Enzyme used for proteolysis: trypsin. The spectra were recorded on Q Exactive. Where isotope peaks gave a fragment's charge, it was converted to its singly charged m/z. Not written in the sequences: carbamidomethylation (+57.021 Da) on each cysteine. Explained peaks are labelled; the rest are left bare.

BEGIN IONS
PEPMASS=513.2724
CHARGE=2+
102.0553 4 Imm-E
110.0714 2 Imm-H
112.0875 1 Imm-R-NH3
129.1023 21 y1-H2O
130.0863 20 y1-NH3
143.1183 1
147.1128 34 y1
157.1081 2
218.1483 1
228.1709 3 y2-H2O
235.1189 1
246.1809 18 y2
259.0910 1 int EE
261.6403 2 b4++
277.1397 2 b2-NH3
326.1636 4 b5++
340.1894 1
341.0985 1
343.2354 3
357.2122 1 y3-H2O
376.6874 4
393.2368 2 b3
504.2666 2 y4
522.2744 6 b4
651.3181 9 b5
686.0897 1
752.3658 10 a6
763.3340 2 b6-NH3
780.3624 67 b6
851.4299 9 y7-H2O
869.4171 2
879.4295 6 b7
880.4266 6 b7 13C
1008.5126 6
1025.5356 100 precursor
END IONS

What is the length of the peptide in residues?
Peptide length = 8 residues.

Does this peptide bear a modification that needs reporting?
No modifications to list.

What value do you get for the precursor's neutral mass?
Mass (neutral) 1024.530 Da, computed as (m/z − 1.00728) × 2.

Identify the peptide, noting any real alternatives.
RHVEEEVK
Est. probability: 99%

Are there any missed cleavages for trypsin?
1: after R1.

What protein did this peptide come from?
Myosin heavy chain, fast skeletal muscle-like (LOC100537594, A0AC58IFB1), residues 1320 to 1327; number of other genes with the same peptide: 2.